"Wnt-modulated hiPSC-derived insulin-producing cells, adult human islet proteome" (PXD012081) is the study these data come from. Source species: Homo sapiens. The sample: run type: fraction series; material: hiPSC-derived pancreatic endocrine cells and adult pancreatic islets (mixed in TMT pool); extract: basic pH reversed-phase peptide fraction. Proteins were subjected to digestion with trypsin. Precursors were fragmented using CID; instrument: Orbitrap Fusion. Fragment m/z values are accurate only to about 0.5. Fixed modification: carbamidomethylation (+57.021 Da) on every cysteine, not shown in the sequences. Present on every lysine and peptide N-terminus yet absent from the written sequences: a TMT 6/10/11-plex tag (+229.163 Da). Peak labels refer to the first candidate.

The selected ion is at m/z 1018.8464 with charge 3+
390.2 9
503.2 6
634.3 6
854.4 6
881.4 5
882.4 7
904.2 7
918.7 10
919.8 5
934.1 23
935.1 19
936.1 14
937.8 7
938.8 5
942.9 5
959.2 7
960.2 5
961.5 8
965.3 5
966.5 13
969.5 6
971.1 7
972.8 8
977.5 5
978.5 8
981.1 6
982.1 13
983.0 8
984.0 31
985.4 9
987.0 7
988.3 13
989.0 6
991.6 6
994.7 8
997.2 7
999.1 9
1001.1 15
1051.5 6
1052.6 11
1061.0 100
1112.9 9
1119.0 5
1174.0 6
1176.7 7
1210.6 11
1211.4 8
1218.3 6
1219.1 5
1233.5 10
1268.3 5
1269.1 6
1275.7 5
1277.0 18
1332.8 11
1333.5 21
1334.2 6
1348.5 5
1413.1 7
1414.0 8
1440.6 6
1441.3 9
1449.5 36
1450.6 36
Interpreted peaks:
1061.0  y17²⁺
1210.6  y20²⁺ +GQD
503.2  b2 +CI
634.3  b3 +M
991.6  b7
918.7  b13²⁺
1268.3  b19²⁺
972.8  y15-H2O²⁺
390.2  y3 or b1
1332.8  b20²⁺ or y22²⁺
Possible sequences:
* CIMGQDGTSLGKECVQQLAENTR via the M+1 peak - medium
* CIMGQDGTSLGKECVQ[Deamidated]QLAENTR - very low
* CIMGQDGTSLGKECVQQ[Deamidated]LAENTR - very low
Measured neutral mass: 3053.517 Da (M+1 peak)